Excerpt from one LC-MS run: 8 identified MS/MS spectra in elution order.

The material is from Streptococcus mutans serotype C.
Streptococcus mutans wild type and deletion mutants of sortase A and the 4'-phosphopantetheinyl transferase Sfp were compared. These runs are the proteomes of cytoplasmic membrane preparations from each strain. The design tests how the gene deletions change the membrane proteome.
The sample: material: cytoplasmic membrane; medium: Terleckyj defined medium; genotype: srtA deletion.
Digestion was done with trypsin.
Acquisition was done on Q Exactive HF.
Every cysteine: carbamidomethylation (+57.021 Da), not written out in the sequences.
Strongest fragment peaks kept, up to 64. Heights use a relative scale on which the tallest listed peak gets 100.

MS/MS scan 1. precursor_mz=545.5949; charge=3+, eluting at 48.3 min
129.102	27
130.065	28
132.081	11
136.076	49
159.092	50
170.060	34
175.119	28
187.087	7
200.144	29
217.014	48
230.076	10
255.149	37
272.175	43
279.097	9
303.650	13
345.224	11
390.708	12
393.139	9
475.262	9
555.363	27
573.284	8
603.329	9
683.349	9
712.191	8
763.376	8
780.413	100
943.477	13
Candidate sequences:
  WLYDNYPHAQATR - 90%
What each peak is: {"immonium Y": 136.076, "immonium W": 159.092, "y1": 175.119, "internal DN": 230.076, "a2": 272.175, "internal YD": 279.097, "y7++": 390.708, "internal YDN": 393.139, "y4": 475.262, "y7": 780.413, "y8": 943.477}

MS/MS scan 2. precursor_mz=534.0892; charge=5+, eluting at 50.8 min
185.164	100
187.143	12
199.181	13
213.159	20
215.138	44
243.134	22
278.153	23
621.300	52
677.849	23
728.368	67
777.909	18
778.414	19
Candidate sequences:
  VIEIKIEGTEVTLHRPNDSKEMK - 90%
What each peak is: {"a2": 185.164, "internal TL-CO": 187.143, "b2": 213.159, "internal TL": 215.138, "internal IE": 243.134, "y2": 278.153, "y10++": 621.300, "y11++": 677.849, "y12++": 728.368, "y13++": 777.909, "y13++ isotope": 778.414}

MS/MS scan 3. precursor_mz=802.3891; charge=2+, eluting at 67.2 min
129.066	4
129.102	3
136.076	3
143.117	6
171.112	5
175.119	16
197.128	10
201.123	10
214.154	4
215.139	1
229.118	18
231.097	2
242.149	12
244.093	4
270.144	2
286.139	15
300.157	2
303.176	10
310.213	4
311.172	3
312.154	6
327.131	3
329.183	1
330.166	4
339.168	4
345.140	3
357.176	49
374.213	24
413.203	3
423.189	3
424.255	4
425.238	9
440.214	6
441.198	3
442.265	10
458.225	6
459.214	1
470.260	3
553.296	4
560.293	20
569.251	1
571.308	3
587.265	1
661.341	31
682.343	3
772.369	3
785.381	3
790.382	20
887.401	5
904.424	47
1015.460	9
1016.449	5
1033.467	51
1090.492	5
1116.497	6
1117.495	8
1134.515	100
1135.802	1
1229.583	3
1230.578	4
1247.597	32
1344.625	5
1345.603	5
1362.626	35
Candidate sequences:
  AGIDLTENETWAQR - 99%
What each peak is: {"b2": 129.066, "internal GI-CO": 143.117, "internal GI": 171.112, "y1": 175.119, "internal LT-H2O": 197.128, "internal ID-CO": 201.123, "a3": 214.154, "internal LT": 215.139, "internal ID": 229.118, "internal TE": 231.097, "b3": 242.149, "internal EN": 244.093, "internal GID": 286.139, "y2": 303.176, "internal DLT-H2O": 312.154, "internal TEN-H2O": 327.131, "a4": 329.183, "internal DLT": 330.166, "b4-H2O": 339.168, "internal TEN": 345.140, "b4": 357.176, "y3": 374.213, "a5": 442.265, "internal LTEN": 458.225, "b5": 470.260, "b6-H2O": 553.296, "y4": 560.293, "b6": 571.308, "y5": 661.341, "b7-H2O": 682.343, "y6-H2O": 772.369, "y6": 790.382, "y7-NH3": 887.401, "y7": 904.424, "y8-H2O": 1015.460, "y8-NH3": 1016.449, "y8": 1033.467, "y9-H2O": 1116.497, "y9-NH3": 1117.495, "y9": 1134.515, "y10-H2O": 1229.583, "y10-H2O isotope": 1230.578, "y10": 1247.597, "y11-H2O": 1344.625, "y11-NH3": 1345.603, "y11": 1362.626}

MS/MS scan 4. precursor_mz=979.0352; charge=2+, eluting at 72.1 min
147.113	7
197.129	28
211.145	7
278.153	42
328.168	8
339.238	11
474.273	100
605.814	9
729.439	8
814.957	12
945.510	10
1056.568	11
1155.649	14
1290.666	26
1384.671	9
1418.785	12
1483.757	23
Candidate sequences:
  EAGAPIKGFAGAASGVVPVMK - 90%
What each peak is: {"y1": 147.113, "internal VP": 197.129, "internal PI": 211.145, "y2": 278.153, "internal PVM": 328.168, "internal PIK": 339.238, "y4": 474.273, "b14-H2O++": 605.814, "y7": 729.439, "y17++": 814.957, "y14": 1290.666, "y15": 1418.785}

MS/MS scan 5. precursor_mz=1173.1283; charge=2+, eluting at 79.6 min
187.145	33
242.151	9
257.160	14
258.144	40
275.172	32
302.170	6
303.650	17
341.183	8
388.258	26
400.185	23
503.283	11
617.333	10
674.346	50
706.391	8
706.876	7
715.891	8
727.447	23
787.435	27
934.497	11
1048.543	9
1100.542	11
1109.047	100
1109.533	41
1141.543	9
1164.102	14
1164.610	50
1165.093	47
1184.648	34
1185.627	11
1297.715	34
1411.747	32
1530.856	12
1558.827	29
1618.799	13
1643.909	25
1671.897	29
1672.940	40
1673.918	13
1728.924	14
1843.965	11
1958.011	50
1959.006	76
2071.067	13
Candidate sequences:
  TISGLVRPSSGEINFLGNDIQK - 99%
What each peak is: {"a2": 187.145, "internal IQ": 242.151, "y2-H2O": 257.160, "y2-NH3": 258.144, "y2": 275.172, "b3": 302.170, "b4-H2O": 341.183, "y3": 388.258, "internal LGND": 400.185, "y4": 503.283, "y5": 617.333, "y6": 674.346, "b14++": 706.391, "b7": 727.447, "y7": 787.435, "y8": 934.497, "y9": 1048.543, "parent-H2O++": 1164.102, "parent-NH3++": 1164.610, "b12": 1184.648, "b13": 1297.715, "b14": 1411.747, "b15": 1558.827, "y15": 1618.799, "a16": 1643.909, "b16": 1671.897, "b17": 1728.924, "b19": 1958.011, "b19 isotope": 1959.006, "b20": 2071.067}

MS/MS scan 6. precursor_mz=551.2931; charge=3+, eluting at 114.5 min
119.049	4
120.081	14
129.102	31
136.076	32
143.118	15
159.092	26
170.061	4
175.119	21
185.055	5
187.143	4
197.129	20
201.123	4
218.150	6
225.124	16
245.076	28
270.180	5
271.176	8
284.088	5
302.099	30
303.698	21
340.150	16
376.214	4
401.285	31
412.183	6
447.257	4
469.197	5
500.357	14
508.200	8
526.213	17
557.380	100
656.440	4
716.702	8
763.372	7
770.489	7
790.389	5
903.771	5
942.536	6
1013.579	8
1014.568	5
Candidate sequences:
  (pyro)-QLDEGIAGDNVGVLLR - 99%
What each peak is: {"y1": 175.119, "a2": 197.129, "b2": 225.124, "internal DE": 245.076, "internal GVL": 270.180, "y2-NH3": 271.176, "internal DEG-H2O": 284.088, "internal DEG": 302.099, "b3": 340.150, "y3": 401.285, "b4": 469.197, "y4": 500.357, "b5-H2O": 508.200, "b5": 526.213, "y5": 557.380, "y6": 656.440, "y7": 770.489, "y9": 942.536, "y10": 1013.579}

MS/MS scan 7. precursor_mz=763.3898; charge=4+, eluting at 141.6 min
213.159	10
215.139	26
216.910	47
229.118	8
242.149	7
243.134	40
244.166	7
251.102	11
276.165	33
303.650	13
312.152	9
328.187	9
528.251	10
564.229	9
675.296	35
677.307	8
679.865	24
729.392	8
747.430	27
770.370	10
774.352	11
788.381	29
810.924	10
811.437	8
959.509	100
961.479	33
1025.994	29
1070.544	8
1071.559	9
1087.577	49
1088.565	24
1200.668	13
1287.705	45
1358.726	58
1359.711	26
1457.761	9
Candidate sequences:
  IESMVDLVIEADDYVASIQPDKTIETR - 99%
What each peak is: {"internal LV": 213.159, "a2": 215.139, "internal DL": 229.118, "internal IQ": 242.149, "b2": 243.134, "y2": 276.165, "b3-H2O": 312.152, "internal VDL": 328.187, "b6": 675.296, "y12++": 679.865, "y13++": 729.392, "y6": 747.430, "b7-H2O": 770.370, "b7": 788.381, "y14++": 810.924, "y8": 959.509, "y17++": 961.479, "y18++": 1025.994, "y9-NH3": 1070.544, "y9": 1087.577, "y10": 1200.668, "y11": 1287.705, "y12": 1358.726, "y13": 1457.761}

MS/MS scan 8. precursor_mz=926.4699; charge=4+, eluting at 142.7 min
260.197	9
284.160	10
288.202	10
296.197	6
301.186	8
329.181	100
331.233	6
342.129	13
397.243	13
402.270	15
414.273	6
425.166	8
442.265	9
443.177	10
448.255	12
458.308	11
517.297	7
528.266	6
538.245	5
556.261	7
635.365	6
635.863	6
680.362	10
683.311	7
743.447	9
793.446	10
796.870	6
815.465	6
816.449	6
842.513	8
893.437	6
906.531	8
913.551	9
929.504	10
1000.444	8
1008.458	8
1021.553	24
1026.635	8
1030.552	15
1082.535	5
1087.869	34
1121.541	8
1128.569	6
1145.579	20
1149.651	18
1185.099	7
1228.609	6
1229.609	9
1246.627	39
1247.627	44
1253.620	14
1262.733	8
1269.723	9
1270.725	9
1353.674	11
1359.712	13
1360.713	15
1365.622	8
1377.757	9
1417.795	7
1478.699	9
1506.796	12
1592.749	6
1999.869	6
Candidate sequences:
  TNLLPEDTISLHDIEDLNYEDIKDLLYDAALK - 99%
What each peak is: {"y2": 260.197, "a3": 301.186, "b3": 329.181, "y3": 331.233, "internal PED": 342.129, "y4": 402.270, "a4": 414.273, "b4": 442.265, "internal PEDT": 443.177, "y5": 517.297, "internal PEDTI": 556.261, "y6": 680.362, "y7": 793.446, "y8": 906.531, "y9": 1021.553, "y28+++": 1087.869, "y10": 1149.651, "y20++": 1185.099, "y21++": 1253.620, "y11": 1262.733, "y23++": 1353.674, "y12": 1377.757, "y13": 1506.796}